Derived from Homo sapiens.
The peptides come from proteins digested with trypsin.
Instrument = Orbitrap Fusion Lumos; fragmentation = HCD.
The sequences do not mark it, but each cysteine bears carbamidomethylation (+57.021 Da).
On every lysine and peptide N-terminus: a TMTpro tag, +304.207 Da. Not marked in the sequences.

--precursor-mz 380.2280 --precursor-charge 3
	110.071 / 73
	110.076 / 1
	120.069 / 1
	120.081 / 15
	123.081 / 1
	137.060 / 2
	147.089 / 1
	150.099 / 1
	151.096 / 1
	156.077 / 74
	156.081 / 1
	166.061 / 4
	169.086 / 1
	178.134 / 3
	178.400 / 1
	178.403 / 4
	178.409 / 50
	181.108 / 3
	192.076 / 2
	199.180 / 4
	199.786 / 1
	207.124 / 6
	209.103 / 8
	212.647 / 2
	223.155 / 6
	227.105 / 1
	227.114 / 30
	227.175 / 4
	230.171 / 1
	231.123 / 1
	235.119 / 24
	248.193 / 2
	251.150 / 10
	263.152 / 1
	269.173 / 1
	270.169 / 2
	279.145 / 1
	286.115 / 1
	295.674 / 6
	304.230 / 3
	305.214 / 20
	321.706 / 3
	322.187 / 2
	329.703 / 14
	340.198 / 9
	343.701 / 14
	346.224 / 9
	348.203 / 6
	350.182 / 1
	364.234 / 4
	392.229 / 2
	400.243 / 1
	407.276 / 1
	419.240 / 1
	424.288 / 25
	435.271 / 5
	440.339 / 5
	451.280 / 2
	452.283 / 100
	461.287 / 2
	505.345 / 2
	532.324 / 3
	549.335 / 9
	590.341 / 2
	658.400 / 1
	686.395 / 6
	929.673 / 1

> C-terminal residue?
Histidine, i.e. H.

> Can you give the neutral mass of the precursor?
1137.662 Da, i.e. (m/z − 1.00728) × 3.

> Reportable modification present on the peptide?
Nope.

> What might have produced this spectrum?
FPHLLAH
Confidence: very strong, 98%

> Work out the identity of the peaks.
156.077 (y1), 227.114 (y2), 340.198 (y3), 590.341 (y5), 295.674 (y5 2+), 452.283 (b1), 549.335 (b2), 686.395 (b3), 343.701 (b3 2+), 400.243 (b4 2+), 209.103 (y2-H2O), 322.187 (y3-H2O), 435.271 (y4-H2O), 424.288 (a1), 658.400 (a3), 199.180 (internal LL-CO), 207.124 (internal PH-CO), 223.155 (internal HL-CO), 227.175 (internal LL), 235.119 (internal PH), 251.150 (internal HL), 348.203 (internal PHL), 364.234 (internal HLL), 461.287 (internal PHLL), 532.324 (internal PHLLA), 110.071 (imm(H)), 120.081 (imm(F)), 305.214 (tag ion)

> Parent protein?
Serine/threonine-protein kinase/endoribonuclease IRE1 (ERN1, O75460), residues 937 to 943.